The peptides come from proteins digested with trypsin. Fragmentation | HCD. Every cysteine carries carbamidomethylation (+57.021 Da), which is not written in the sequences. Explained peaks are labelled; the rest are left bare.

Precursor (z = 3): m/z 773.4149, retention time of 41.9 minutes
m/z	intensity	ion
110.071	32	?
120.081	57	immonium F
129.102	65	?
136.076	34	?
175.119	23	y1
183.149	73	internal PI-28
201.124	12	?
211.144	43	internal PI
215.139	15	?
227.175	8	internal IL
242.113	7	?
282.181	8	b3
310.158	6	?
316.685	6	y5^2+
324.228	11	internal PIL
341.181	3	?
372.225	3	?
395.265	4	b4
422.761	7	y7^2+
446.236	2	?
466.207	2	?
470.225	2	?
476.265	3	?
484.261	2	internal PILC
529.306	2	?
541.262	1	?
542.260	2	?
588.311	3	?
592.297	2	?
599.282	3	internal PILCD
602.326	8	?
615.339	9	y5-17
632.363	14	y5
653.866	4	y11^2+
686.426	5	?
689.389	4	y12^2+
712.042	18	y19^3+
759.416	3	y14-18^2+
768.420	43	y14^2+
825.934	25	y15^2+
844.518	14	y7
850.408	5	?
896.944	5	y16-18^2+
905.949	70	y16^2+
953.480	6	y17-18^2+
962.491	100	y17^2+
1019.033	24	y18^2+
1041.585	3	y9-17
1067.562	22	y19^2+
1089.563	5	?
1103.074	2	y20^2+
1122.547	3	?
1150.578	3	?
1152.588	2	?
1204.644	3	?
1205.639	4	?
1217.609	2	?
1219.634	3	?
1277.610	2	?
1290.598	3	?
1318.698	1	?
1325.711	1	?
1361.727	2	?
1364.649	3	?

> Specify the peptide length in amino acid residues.
Residue count: 21.

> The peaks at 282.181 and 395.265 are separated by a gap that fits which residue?
The gap comes to 113.084. The residue that fits is leucine or isoleucine (L/I), residue mass 113.084.

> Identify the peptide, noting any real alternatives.
LAPILCDGTATFVDLVPGFRR
Estimated confidence: confident, 99%
Close rivals: none